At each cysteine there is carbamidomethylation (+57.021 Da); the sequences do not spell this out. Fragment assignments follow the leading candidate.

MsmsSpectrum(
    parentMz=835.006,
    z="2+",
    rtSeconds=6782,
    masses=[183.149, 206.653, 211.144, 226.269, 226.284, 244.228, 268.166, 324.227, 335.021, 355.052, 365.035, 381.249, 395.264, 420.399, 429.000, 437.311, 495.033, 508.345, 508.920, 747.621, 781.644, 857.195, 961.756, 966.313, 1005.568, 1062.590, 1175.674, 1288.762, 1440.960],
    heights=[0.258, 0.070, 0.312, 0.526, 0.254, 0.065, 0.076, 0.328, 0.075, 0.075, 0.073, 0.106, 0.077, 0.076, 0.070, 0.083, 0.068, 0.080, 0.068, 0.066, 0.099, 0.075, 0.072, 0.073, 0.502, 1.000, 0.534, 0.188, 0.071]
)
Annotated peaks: y9 1005.568, y10 +G 1062.590, y11 +I 1175.674, y12 +L 1288.762, b3 +AVP 268.166, b4 +I 381.249, int(PI-28) 183.149, int(PI) 211.144, int(PIL) 324.227, int(PILI) 437.311
Assignment: AVPILIGPVTFVSLSR
Match confidence: probable, 90%
PTMs: none
Elemental formula: C79H133N19O20
Share of listed intensity explained: 63%
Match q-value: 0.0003
Neutral mass: 1667.997 Da

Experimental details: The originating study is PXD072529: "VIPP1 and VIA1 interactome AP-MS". The study's record names Synechocystis sp. PCC 6803 and Chlamydomonas reinhardtii. Recorded for this sample: extract: co-immunoprecipitation eluate, in-gel trypsin digest. The protease here was trypsin. Fragmentation = HCD.